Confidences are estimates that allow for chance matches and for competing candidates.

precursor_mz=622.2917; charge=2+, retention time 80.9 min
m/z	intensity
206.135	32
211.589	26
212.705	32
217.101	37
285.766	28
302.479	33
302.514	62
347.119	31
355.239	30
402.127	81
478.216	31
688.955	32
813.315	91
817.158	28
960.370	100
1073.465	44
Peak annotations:
960.370  y7
813.315  y6
1073.465  y8
478.216  y4
Best hit: AVLFC[Cysteinyl]LSEDK, probability 0.40; alternatively other, probability 0.60
Measured neutral mass: 1242.569 Da

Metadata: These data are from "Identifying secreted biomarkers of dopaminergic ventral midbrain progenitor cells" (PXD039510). Species: Homo sapiens. For digestion, trypsin was used. Fragmentation by HCD.